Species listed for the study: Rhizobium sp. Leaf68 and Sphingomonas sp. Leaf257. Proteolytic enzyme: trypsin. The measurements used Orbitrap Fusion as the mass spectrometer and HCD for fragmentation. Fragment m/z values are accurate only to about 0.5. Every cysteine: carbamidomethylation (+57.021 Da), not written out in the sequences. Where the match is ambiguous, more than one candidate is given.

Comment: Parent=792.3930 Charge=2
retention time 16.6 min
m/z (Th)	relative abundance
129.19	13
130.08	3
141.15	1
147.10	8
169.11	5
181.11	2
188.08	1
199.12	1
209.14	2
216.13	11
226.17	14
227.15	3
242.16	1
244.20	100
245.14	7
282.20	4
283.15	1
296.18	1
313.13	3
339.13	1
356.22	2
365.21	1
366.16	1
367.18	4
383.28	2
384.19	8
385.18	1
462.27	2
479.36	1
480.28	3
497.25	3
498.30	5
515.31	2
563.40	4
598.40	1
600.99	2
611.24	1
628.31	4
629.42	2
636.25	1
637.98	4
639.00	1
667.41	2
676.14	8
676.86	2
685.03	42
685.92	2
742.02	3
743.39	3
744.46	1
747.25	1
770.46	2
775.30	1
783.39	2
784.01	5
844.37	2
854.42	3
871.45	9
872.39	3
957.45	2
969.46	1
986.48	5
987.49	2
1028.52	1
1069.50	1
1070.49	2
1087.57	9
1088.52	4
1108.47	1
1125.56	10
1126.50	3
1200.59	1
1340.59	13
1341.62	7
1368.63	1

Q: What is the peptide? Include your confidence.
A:
1. TNPALTDQNNRDPK (secure)

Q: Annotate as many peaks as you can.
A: y2 at 244.20, y12++ at 685.03, y2-H2O at 226.17, b12 at 1340.59, y1-H2O at 129.19, b2 at 216.13, y7 at 871.45, y9 at 1087.57, y12-H2O++ at 676.14, b4 at 384.19, y1 at 147.10, b12 13C at 1341.62, y8 at 986.48, y4-NH3 at 498.30, b4-NH3 at 367.18, y9 13C at 1088.52, b3 at 313.13, b5-NH3 at 480.28, y13++ at 742.02, y7-NH3 at 854.42, y6 at 743.39, y7 13C at 872.39, y9-NH3 at 1070.49, y8 13C at 987.49, y4 at 515.31, y6 13C at 744.46, b4 13C at 385.18

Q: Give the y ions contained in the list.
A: y1, y2, y4, y6, y7, y8, y9, y12 and y13.

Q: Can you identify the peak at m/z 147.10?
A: That peak, m/z 147.10, is y1: the last residue (K), charge 1+.

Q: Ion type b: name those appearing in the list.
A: b2, b3, b4 and b12.